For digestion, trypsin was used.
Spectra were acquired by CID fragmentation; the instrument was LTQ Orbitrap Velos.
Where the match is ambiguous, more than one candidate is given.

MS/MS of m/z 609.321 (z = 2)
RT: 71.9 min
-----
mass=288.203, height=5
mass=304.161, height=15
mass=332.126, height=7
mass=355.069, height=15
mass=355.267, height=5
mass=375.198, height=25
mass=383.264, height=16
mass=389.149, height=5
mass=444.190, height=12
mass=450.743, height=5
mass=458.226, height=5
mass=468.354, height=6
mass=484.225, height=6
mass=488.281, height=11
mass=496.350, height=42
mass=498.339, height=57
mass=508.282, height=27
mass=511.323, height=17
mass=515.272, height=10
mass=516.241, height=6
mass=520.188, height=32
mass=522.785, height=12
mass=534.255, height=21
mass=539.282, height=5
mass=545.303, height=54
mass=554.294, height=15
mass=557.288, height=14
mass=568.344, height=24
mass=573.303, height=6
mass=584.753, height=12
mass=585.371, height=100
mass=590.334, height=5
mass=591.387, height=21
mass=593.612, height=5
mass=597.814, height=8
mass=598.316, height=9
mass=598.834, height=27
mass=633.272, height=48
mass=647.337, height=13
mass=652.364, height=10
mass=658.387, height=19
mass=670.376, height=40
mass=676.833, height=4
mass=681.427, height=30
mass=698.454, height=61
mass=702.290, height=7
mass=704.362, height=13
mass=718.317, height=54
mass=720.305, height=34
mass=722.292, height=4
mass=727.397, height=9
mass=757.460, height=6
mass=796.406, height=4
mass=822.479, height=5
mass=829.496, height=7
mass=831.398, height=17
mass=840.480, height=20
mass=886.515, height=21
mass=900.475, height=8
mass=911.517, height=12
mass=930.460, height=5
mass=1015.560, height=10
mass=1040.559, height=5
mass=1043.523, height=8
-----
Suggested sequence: AMEGMLSPIIR
Assignment confidence: secure
Mods: none
Bond coverage: 8 of 10
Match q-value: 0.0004
Residues the ladder does not order: A1-M2, P8-I9
What each peak is: y2 = 288.203; b3 = 332.126; b4 = 389.149; y4 = 498.339; y9 2+ = 508.282; b5 = 520.188; y5-NH3 = 568.344; y5 = 585.371; b6 = 633.272; y6-NH3 = 681.427; y6 = 698.454; b7-H2O = 702.290; b7 = 720.305; y7 = 829.496; y8 = 886.515; y9 = 1015.560; b10 = 1043.523